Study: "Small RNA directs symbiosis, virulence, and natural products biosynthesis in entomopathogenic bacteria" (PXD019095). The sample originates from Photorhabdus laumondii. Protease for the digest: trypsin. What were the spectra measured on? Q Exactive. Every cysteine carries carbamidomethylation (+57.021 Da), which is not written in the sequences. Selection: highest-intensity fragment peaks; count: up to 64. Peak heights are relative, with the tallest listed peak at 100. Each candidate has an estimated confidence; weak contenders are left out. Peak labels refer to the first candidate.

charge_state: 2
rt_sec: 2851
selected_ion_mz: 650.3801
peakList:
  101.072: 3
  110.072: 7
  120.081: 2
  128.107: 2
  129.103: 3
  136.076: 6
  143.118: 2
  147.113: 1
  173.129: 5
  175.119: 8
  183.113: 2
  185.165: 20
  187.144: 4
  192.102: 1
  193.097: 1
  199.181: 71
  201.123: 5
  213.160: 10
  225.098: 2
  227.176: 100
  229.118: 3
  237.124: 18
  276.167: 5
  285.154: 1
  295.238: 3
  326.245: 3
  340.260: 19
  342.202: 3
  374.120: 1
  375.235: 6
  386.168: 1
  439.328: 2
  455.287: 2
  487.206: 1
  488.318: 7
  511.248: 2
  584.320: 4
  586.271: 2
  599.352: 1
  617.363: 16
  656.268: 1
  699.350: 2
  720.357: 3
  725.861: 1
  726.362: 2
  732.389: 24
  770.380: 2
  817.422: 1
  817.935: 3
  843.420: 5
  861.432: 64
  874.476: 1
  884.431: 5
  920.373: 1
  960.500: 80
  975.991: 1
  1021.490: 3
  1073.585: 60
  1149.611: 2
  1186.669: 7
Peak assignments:
227.176,b2+
960.500,y8+
199.181,a2+
861.432,y7+
1073.585,y9+
732.389,y6+
185.165,internal IV-CO
340.260,b3+
617.363,y5+
213.160,internal IV
175.119,y1+
488.318,y4+
1186.669,y10+
375.235,y3+
276.167,y2+
201.123,internal VT
843.420,y7-H2O+
173.129,internal VT-CO
326.245,internal LIV
342.202,internal IVE
229.118,internal VE
183.113,internal VT-H2O
439.328,b4+
455.287,internal LIVE
374.120,internal EDE
599.352,y5-H2O+
487.206,internal EDEI
Putative peptide: ILIVEDEIVTR
ID confidence: 99%
Calculated mass: 1298.7446 Da
Intensity explained: 85%
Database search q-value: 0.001
Observed mass: 1298.746 Da
Order taken from the database: none